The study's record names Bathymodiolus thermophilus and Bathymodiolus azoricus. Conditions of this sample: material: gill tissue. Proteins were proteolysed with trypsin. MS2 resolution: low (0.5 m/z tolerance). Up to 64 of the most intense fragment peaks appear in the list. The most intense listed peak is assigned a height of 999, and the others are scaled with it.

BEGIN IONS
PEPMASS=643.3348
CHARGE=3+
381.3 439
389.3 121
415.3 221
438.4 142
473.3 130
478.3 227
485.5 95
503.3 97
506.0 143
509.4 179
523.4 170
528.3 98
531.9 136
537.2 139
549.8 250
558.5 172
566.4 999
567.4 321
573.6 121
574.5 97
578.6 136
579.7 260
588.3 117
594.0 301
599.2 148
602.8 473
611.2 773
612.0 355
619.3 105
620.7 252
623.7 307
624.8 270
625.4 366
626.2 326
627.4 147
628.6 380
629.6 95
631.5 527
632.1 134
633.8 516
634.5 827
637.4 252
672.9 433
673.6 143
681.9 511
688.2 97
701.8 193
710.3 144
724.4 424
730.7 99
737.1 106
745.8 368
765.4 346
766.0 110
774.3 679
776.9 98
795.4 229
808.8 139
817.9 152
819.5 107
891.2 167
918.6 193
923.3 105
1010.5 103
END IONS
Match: FKGLSNTAVSGAASAGAGSFK (prob. 99%)
PTMs: none | Theoretical neutral mass: 1926.9799 Da | Error: +1.4 ppm | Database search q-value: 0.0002
Peak labels:
m/z 381.3: y3
m/z 438.4: y4
m/z 503.3: b10^2+
m/z 506.0: y12^2+
m/z 509.4: y5
m/z 531.9: b11^2+
m/z 566.4: y6
m/z 602.8: b13^2+
m/z 619.3: y7-18 or a6
m/z 637.4: y7
m/z 681.9: b15^2+
m/z 710.3: b16^2+
m/z 724.4: y8
m/z 745.8: b17^2+
m/z 774.3: b18^2+
m/z 795.4: y9
m/z 817.9: b19^2+ or y19-18^2+
m/z 819.5: b8
m/z 891.2: y20^2+
m/z 918.6: b9
m/z 1010.5: y12